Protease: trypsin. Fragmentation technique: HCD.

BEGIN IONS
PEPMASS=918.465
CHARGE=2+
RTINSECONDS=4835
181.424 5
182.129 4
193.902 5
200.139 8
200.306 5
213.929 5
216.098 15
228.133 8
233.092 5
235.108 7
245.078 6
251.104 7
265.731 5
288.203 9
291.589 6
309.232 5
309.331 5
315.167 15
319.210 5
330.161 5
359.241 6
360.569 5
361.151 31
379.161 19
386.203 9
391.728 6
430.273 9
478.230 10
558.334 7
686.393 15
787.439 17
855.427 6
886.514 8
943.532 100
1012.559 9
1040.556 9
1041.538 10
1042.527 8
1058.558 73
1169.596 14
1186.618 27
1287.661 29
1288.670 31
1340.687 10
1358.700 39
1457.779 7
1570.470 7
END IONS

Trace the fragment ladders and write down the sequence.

The 2+ precursor ion, m/z 918.465, has neutral mass 1834.915 Da.

From the C-terminus, the y series, with water plus one proton (19.018) as its origin:
y2 288.203: +269.185 = a gap consistent with L/I + R
y3 359.241: +71.038 = A
y4 430.273: +71.032 = A
y5 558.334: +128.061 = Q
y(n) 686.393: +128.059 = a gap consistent with Q, or A + G
y(n) 787.439: +101.046 = T
y(n) 886.514: +99.075 = V
y(n) 943.532: +57.018 = G
y(n) 1058.558: +115.026 = perhaps D
y(n) 1186.618: +128.060 = Q
y(n) 1287.661: +101.043 = T
y(n) 1358.700: +71.039 = A
y(n) 1457.779: +99.079 = V
The gap from the last y ion to the whole peptide (MH+) is 378.14, which corresponds to an unresolved gap

b series, N-terminal residue first, counted from a proton (1.007):
b2 251.104: +250.097 = a gap consistent with C + F, or S + Y
b3 379.161: +128.057 = Q
b4 478.230: +99.069 = V

Partial sequence: <250.097>QVATQ<115.026>GVT<128.059>QAA<269.185>.

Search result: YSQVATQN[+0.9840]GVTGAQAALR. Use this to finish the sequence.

250.097 = YS (calculated 250.095)
115.026 = N[+0.9840] (calculated 115.027)
128.059 = GA (calculated 128.059)
269.185 = LR (calculated 269.185)
Calculated mass 1834.917 Da; observed 1834.915 Da.

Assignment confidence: 0.99
Ions assigned: 200.139 int. QV-28; 216.098 int. SQ; 228.133 int. QV; 233.092 b2-18; 251.104 b2; 288.203 y2; 315.167 int. SQV; 359.241 y3; 361.151 b3-18; 379.161 b3; 386.203 int. SQVA; 430.273 y4; 478.230 b4; 558.334 y5; 686.393 y7; 787.439 y8; 886.514 y9; 943.532 y10; 1040.556 y11-18; 1041.538 y11-17; 1058.558 y11; 1169.596 y12-17; 1186.618 y12; 1287.661 y13; 1288.670 y13 isotope; 1340.687 y14-18; 1358.700 y14; 1457.779 y15